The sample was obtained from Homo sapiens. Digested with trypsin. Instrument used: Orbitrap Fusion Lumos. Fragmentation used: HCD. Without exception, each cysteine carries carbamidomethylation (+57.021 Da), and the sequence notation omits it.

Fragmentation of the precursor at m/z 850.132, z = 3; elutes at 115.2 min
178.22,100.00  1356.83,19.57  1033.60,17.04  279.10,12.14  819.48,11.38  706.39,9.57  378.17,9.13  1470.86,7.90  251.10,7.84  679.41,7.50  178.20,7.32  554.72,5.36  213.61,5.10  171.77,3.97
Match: DYVLNCSILNPLLTLLTK(+114.04)STR - 90%
Modifications: a diglycine remnant of ubiquitin on K18 | Formula: C112H190N30O35S | Theoretical neutral mass: 2547.3731 Da | Explained intensity: 42% | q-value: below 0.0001 | Species: Homo sapiens | Order not fixed by the main ion series: D1-Y2, L4-L9, P11-L13, T14-L15, T17-R21
Fragment annotation: 251.10: a2 | 279.10: b2 | 378.17: b3 | 706.39: y5 | 819.48: y6 | 1033.60: y8 | 1356.83: y11 | 1470.86: y12